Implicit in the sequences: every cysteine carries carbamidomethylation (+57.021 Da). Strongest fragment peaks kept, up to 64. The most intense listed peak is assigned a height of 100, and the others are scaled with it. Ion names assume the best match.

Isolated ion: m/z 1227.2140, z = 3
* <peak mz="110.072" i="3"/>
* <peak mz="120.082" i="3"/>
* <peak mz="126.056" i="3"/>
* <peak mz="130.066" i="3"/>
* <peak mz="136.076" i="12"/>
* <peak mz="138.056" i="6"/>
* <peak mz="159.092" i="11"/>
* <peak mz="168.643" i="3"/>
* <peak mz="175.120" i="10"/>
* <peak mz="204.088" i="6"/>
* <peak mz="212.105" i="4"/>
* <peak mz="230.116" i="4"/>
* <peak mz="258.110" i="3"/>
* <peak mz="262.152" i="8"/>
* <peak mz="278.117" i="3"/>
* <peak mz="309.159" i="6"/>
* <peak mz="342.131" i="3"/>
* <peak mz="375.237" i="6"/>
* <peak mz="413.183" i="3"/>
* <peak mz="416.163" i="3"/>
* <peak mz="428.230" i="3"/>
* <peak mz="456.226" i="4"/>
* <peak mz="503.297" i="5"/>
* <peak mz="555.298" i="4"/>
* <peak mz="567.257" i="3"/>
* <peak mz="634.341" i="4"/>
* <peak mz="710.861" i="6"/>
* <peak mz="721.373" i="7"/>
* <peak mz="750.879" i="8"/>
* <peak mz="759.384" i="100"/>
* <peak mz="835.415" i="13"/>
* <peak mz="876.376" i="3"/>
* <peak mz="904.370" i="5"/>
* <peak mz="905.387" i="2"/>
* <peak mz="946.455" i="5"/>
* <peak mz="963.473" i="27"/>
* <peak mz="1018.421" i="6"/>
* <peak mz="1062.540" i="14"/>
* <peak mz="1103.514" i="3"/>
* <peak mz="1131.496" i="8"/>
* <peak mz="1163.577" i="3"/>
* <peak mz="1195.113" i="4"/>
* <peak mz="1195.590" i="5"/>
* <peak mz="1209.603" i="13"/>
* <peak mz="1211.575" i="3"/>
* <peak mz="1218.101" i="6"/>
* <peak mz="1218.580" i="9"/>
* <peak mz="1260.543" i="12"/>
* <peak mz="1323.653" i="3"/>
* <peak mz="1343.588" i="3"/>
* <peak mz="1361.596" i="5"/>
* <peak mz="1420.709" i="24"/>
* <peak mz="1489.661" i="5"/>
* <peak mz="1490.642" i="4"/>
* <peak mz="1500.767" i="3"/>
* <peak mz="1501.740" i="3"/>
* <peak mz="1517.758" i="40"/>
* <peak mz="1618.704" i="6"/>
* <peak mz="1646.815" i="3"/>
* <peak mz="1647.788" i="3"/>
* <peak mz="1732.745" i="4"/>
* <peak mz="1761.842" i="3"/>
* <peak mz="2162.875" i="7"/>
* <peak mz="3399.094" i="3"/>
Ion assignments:
759.38 y_13^2
1517.76 y_13
963.47 y_8
1420.71 y_12
1062.54 y_9
835.42 y_7
1209.60 y_10
136.08 imm Y
1260.54 b_10
159.09 imm W
175.12 y_1
262.15 y_2
1131.50 b_9
750.88 y_13-17^2
721.37 y_6
2162.88 b_18
309.16 y_5-17^2
375.24 y_3
1018.42 b_8
710.86 y_12^2
1618.70 b_13
1361.60 b_11
1489.66 b_12
904.37 b_7
946.46 y_8-17
503.30 y_4
456.23 PPNF internal
634.34 y_5
555.30 PPNFV internal
212.11 PN internal
1732.75 b_15
230.12 TQ internal
1761.84 y_15
1646.82 y_14
110.07 imm H
1323.65 y_11
342.13 DEP internal
1500.77 y_13-17
278.12 b_3
1343.59 b_11-18
876.38 a_7
258.11 QE internal
416.16 GGWD internal
120.08 imm F
Match: GGYYYYHNLETQEGGWDEPPNFVQNSMQLSR
Reliability: 99%
Modifications: none
Molecular formula: C164H227N43O53S
Monoisotopic mass: 3678.6110 Da
Matched intensity: 85%
Bonds covered: 24 of 30
From protein: Ras GTPase-activating-like protein IQGAP1 (IQGAP1, P46940)
Protein positions: 692-722
Order taken from the database: G1-Y3, Y4-H7

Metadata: The sample was taken from Homo sapiens. The study asks how the expression level of the dominant keratin 14 R125P mutation, which causes epidermolysis bullosa simplex, reshapes the adhesome and matrisome. Integrin adhesion complexes were isolated from isogenic human keratinocyte lines expressing defined ratios of wild-type and mutant K14 and quantified by label-free spectral-count proteomics. Experimental condition: material: integrin adhesion complexes from keratinocytes; time: 72 h culture; extract: DTBP-crosslinked integrin adhesion complex isolation, in-gel trypsin digestion. Protease for the digest: trypsin. For these measurements the instrument was Q Exactive HF.